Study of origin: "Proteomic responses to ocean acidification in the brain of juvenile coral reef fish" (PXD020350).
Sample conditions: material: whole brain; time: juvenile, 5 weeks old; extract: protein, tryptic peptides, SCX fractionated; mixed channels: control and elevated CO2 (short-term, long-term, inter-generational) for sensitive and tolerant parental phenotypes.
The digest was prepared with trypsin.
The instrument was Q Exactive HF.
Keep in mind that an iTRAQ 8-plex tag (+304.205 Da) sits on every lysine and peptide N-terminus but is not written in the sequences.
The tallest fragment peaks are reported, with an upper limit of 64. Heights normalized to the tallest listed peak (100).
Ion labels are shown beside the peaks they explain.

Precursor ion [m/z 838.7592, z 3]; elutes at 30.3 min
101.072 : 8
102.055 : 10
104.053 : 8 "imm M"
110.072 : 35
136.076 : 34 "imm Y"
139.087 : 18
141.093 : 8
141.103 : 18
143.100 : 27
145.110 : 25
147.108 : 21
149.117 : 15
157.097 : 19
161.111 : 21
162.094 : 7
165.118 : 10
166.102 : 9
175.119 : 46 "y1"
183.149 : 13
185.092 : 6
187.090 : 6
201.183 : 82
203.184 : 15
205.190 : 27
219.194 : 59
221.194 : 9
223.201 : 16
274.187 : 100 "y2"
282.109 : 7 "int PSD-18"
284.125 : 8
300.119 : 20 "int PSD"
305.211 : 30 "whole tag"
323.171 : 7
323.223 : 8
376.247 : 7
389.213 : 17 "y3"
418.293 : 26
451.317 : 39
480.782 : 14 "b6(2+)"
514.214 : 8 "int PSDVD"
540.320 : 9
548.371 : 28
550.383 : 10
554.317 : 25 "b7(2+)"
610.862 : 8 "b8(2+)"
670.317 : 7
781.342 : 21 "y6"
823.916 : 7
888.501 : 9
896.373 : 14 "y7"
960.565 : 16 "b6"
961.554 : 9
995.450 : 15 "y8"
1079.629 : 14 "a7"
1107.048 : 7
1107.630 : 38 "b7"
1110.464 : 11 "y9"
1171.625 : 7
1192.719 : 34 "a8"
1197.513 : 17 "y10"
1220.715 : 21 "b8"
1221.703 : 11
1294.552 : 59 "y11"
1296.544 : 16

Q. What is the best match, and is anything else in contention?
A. GRPITMFIPSDVDNYDDVR
P(correct): 99%

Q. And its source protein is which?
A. EMAP like 4 (A0A3Q1GFE0), residues 244 to 262; it is shared, with other genes numbering 3.